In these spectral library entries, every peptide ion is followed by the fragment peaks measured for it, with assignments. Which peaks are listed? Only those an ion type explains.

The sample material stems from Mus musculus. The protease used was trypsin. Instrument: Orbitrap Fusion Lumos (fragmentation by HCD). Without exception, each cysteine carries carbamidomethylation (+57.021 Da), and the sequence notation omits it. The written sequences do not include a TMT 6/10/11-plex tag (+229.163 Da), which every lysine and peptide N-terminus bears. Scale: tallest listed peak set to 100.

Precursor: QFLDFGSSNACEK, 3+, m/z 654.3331
120.081, 29 = imm(F);
133.043, 3 = imm(C(cam));
202.082, 3 = internal SN;
230.170, 29 = intact tag;
273.119, 4 = internal SNA;
324.173, 2 = y3-H2O 2+;
330.234, 5 = a1;
358.229, 16 = b1;
376.276, 51 = y1;
477.303, 4 = a2;
487.308, 8 = y2-H2O;
505.296, 19 = b2;
505.319, 30 = y2;
590.386, 4 = a3;
618.381, 18 = b3;
665.349, 39 = y3;
733.408, 100 = b4;
736.386, 18 = y4;
833.402, 5 = y5-NH3;
850.428, 6 = y5;
852.480, 5 = a5;
880.476, 17 = b5;
920.433, 3 = y6-NH3;
937.497, 23 = b6;
996.533, 4 = a7;
1006.518, 8 = b7-H2O;
1024.528, 8 = b7;
1064.486, 3 = y8-NH3;
1093.550, 6 = b8-H2O;
1111.561, 3 = b8;
1225.606, 3 = b9
Assignment confidence: firm, 99%